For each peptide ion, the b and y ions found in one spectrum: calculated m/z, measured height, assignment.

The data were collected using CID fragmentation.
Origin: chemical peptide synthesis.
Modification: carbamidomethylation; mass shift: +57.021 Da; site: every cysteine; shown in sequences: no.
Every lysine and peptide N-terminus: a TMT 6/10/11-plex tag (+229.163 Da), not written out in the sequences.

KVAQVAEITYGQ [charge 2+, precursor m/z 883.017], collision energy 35
367.16 3 y3
468.21 5 y4
528.35 19 b6²⁺
581.29 3 y5
587.43 7 b1
592.87 100 b7²⁺
649.42 92 b8²⁺
686.50 8 b2
699.94 97 b9²⁺
757.53 8 b3
781.37 15 y7
809.98 76 b11²⁺
885.59 3 b4
984.66 17 b5
1055.70 15 b6
1184.74 25 b7
1297.82 34 b8
1398.87 10 b9
1618.96 2 b11

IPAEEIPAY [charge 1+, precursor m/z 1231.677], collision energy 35
343.25 2 b1
511.34 2 b3
640.39 12 b4
769.43 76 b5
882.51 100 b6
889.43 12 y8
979.57 4 b7
1050.60 14 b8

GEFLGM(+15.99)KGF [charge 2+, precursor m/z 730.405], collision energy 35
287.19 10 b1
416.23 71 b2
449.26 1 y6²⁺
563.30 60 b3
580.37 35 y3
587.31 88 y8²⁺
619.35 63 b7²⁺
647.87 61 b8²⁺
676.39 100 b4
733.41 16 b5
784.42 54 y5
880.44 14 b6
897.51 29 y6
1044.57 47 y7
1173.62 8 y8
1237.70 39 b7

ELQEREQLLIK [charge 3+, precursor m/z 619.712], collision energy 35
245.18 2 y2²⁺
301.73 2 y3²⁺
359.21 22 b1
376.28 58 y1
443.25 26 b5²⁺
472.30 14 b2
486.82 4 y6²⁺
489.36 70 y2
507.77 22 b6²⁺
564.87 70 y7²⁺
571.80 28 b7²⁺
600.36 30 b3
602.44 64 y3
628.35 16 b8²⁺
629.39 6 y8²⁺
684.89 40 b9²⁺
693.42 14 y9²⁺
715.53 28 y4
729.40 42 b4
741.43 28 b10²⁺
749.96 100 y10²⁺
843.59 28 y5
972.63 10 y6
1255.68 2 b8
1368.77 8 b9
1481.85 4 b10

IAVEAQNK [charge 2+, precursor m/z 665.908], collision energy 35
343.25 51 b1
376.28 22 y1
414.29 67 b2
490.32 30 y2
513.36 50 b3
618.38 28 y3
642.40 73 b4
689.41 77 y4
713.44 26 b5
818.46 73 y5
841.50 23 b6
917.53 49 y6
955.54 13 b7
988.56 100 y7

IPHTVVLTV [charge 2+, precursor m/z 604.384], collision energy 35
219.13 2 y2
332.22 2 y3
339.71 5 b4²⁺
343.25 3 b1
389.24 22 b5²⁺
431.29 2 y4
438.78 100 b6²⁺
495.32 53 b7²⁺
545.84 43 b8²⁺
577.37 3 b3
678.41 2 b4
777.48 11 b5
865.51 2 y8
876.55 10 b6
989.63 4 b7

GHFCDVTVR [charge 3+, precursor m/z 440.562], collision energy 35
175.12 5 y1
212.63 3 b2²⁺
274.19 2 y2
286.16 6 b3²⁺
287.19 2 b1
295.17 8 y5²⁺
366.18 16 b4²⁺
375.24 28 y3
423.69 35 b5²⁺
424.25 100 b2
448.72 11 y7²⁺
473.23 6 b6²⁺
474.30 22 y4
523.75 5 b7²⁺
571.32 14 b3
573.28 2 b8²⁺
589.33 54 y5
749.36 27 y6
896.43 1 y7

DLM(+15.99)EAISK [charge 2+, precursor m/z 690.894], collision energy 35
345.20 50 b1
463.31 100 y2
647.43 100 y4
918.48 50 b6

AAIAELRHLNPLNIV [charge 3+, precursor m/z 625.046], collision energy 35
477.80 2 b7²⁺
538.32 2 y9²⁺
546.33 5 b8²⁺
555.35 14 y5
556.37 7 b4
594.86 7 y10²⁺
602.87 27 b9²⁺
659.89 100 b10²⁺
669.39 2 y6
685.41 7 b5
708.42 2 b11²⁺
751.45 2 y13²⁺
764.96 43 b12²⁺
821.98 70 b13²⁺
878.53 7 b14²⁺